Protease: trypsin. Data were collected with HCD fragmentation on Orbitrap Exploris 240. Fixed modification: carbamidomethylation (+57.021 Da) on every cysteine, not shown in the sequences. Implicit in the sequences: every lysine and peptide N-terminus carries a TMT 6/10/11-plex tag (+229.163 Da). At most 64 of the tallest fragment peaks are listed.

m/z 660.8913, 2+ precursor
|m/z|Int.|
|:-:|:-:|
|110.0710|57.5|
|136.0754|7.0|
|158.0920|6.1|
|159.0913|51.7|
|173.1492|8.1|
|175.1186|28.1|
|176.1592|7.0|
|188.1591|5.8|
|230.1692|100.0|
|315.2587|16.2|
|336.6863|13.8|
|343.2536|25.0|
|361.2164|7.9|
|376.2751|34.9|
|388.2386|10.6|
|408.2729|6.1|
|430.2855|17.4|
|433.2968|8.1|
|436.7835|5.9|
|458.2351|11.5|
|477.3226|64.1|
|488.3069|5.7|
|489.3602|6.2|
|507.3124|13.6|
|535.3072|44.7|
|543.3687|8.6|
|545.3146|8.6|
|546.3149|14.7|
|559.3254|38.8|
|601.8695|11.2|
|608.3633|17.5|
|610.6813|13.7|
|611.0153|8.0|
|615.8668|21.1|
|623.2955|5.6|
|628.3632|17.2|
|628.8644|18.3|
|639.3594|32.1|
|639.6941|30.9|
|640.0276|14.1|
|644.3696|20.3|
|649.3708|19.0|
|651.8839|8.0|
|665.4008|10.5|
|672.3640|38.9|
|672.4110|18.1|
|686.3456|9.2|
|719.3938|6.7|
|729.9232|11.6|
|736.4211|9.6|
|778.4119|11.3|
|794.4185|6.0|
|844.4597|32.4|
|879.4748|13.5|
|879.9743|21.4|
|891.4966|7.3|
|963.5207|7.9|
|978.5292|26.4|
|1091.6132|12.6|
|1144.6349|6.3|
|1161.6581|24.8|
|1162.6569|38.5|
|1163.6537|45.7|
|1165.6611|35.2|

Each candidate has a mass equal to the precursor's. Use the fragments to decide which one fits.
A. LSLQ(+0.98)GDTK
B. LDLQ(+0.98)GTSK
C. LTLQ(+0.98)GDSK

Option A, LSLQ(+0.98)GDTK.

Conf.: firm, 99%
Peak annotations:
| m/z | ion |
|---|---|
| 376.2751 | y1 +K |
| 477.3226 | y2 +T |
| 649.3708 | y4 +GD |
| 778.4119 | y5 +Q(+0.98) |
| 891.4966 | y6 +L |
| 978.5292 | y7 +S |
| 343.2536 | b1 +L |
| 430.2855 | b2 +S |
| 543.3687 | b3 +L |
| 672.4110 | b4 +Q(+0.98) |
| 844.4597 | b6 +GD |
| 315.2587 | a1 |
| 651.8839 | parent-H2O++ |
| 230.1692 | whole tag |